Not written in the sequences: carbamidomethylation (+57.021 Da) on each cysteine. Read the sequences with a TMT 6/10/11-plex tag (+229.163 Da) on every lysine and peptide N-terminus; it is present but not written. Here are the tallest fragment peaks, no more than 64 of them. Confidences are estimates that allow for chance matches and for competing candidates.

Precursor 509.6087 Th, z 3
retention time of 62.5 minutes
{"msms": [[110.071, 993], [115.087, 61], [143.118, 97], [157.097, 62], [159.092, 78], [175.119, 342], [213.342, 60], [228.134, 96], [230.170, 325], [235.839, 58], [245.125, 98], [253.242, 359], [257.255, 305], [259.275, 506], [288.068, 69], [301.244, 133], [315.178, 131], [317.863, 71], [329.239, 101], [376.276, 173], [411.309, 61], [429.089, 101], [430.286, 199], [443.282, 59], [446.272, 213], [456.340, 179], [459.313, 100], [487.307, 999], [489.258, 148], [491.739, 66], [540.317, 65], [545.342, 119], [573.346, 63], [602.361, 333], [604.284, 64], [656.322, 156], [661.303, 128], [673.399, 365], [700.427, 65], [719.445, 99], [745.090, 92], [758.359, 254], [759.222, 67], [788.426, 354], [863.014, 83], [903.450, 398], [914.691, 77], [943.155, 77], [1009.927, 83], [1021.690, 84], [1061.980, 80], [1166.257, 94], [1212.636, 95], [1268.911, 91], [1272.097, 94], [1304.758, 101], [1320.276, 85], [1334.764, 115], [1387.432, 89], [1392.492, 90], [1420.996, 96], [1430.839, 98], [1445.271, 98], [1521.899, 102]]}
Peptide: VTGHDDAGVALSR
Estimated confidence: 99%
Alternatives: -
Chemical formula: C61[13C]4H108N19[15N]O22
Calculated mass: 1525.8052 Da
Protein's organism: Mytilus galloprovincialis
Order not shown by the fragments: A10-S12
Peak identities: imm H = 110.071, int. GV = 157.097, y_1 = 175.119, int. AGV = 228.134, whole tag = 230.170, y_2-NH3 = 245.125, a_1 = 301.244, b_1 = 329.239, b_2 = 430.286, y_4 = 446.272, a_3 = 459.313, b_3 = 487.307, b_8++ = 491.739, y_5 = 545.342, y_6 = 602.361, y_7 = 673.399, y_8 = 788.426, y_9 = 903.450

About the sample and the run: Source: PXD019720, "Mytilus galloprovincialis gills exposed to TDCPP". The sample is from Mytilus galloprovincialis. Recorded for this sample: run type: fraction series; material: gills; mixed conditions: control, solvent control (acetone) and TDCPP 10 µg/L at 7 and 28 days; extract: high pH reversed-phase peptide fraction; fraction: fraction 2. Protease: trypsin. Acquisition was done on LTQ Orbitrap Elite.